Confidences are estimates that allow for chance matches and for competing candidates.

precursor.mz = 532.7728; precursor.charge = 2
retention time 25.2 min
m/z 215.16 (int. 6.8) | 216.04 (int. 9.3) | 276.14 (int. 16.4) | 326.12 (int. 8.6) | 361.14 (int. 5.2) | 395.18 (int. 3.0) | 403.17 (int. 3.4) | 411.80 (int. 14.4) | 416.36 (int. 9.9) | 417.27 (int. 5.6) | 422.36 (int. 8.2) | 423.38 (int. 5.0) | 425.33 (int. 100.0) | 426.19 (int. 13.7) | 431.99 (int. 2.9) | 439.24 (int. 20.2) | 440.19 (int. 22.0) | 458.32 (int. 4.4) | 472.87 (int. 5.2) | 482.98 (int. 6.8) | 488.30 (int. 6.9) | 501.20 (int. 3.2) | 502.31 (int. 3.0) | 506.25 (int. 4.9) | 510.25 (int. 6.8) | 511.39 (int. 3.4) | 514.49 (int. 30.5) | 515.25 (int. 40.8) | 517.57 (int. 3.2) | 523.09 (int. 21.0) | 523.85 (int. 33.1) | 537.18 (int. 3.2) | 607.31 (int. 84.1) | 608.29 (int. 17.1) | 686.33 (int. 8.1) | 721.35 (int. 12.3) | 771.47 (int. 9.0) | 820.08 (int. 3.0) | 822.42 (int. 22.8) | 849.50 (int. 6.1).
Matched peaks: 276.14 = y2+, 439.24 = y3+, 510.25 = y4+, 607.31 = y5+, 721.35 = y6+, 361.14 = y6++, 822.42 = y7+, 411.80 = y7++, 458.32 = b4+, 326.12 = b3-H2O+, 440.19 = b4-H2O+, 537.18 = b5-H2O+, 215.16 = a2+, 523.85 = prec-H2O++
Sequences that fit: {"EITNPAYTR": "99%"}
Modifications: none; Monoisotopic mass: 1063.5298 Da; Mass error: +1.1 ppm; Explained intensity: 44%; Bond coverage: 6 of 8; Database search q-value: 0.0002; From protein: Large ribosomal subunit protein uL16 (rpl10e, A0A558GA80); Protein positions: 11-19; Taxon: Haloferax volcanii; Residues whose order the peaks leave open: E1-I2, T8-R9

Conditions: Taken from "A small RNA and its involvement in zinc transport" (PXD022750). Taxon: Haloferax volcanii. Proteins were digested with trypsin. Instrument and fragmentation method: LTQ Orbitrap Velos, CID. Fragment m/z values are accurate only to about 0.5.